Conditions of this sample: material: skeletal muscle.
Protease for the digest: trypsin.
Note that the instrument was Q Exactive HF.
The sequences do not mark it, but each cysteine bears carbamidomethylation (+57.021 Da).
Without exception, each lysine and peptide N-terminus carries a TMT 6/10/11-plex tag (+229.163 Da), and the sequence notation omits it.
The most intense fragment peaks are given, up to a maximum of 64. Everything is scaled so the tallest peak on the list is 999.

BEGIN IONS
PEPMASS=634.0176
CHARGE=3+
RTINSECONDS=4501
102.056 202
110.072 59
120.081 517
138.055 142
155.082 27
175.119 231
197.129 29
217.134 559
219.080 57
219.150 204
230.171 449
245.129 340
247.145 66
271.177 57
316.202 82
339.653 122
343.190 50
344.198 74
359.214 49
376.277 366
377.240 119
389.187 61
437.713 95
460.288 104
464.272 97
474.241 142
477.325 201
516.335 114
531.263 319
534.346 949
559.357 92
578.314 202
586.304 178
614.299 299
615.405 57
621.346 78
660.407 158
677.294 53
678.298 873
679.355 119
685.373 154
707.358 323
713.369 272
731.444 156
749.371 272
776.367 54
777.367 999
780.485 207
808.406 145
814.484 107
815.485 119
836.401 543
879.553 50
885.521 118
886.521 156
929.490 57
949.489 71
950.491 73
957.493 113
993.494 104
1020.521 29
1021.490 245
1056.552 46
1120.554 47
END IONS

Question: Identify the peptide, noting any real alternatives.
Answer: EDGM[Oxidation]VPFVFVGTK
Confidence: almost certain
Other candidates: n/a

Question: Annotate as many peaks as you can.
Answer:
102.06	imm E
120.08	imm F
197.13	internal VP
217.13	internal PF-CO
219.15	internal FV-CO
230.17	tag ion
245.13	internal PF
247.15	internal FV
344.20	internal VPF
359.21	b1
376.28	y1
474.24	b2
477.33	y2
516.34	y3-H2O
531.26	b3
534.35	y3
614.30	b4-CH4SO
615.41	y4-H2O
678.30	b4
713.37	b5-CH4SO
749.37	a5
777.37	b5
780.49	y5
879.55	y6
957.49	b7-CH4SO
993.49	a7
1021.49	b7
1120.55	b8
Looks chimeric with: FSNEEIAM[Oxidation]ATVTALR (3+, m/z 633.34): y1 175.12, y4 460.29, b2 464.27, y5 559.36, b3 578.31, y6 660.41, b4 707.36, y7 731.44, b5 836.40, b6 949.49, b7 1020.52